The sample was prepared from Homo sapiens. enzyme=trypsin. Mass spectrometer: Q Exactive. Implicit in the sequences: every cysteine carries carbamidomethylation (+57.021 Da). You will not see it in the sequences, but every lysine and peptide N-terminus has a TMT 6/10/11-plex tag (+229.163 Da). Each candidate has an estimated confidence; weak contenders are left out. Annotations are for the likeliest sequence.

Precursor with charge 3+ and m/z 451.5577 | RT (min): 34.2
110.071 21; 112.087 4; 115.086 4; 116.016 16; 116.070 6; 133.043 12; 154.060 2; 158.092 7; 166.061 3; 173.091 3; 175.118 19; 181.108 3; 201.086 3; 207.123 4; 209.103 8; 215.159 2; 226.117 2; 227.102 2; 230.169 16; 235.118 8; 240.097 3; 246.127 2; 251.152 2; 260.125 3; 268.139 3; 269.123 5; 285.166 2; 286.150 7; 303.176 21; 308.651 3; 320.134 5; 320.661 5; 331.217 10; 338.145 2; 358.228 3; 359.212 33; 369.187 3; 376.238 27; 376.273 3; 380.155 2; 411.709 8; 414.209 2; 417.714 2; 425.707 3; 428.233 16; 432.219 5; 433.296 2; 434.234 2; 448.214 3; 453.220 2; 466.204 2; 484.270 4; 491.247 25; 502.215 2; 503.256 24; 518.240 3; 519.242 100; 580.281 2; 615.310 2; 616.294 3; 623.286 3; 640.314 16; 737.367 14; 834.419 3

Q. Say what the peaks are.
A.
175.118 y1
303.176 y2
432.219 y3
503.256 y4
640.314 y5
320.661 y5^2
737.367 y6
369.187 y6^2
834.419 y7
417.714 y7^2
359.212 b1
519.242 b2
616.294 b3
425.707 b5^2
158.092 y1-NH3
285.166 y2-H2O
286.150 y2-NH3
414.209 y3-H2O
623.286 y5-NH3
331.217 a1
491.247 a2
173.091 AE-CO internal
181.108 HA-CO internal
201.086 AE internal
207.123 PH-CO internal
209.103 HA internal
235.118 PH internal
320.134 HAE-H2O internal
338.145 HAE internal
466.204 HAEQ internal
110.071 imm. H
112.087 imm. R-NH3
133.043 imm. C(cam)
230.169 tag ion

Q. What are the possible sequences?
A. ECPPHAEQR
Confidence in the match: high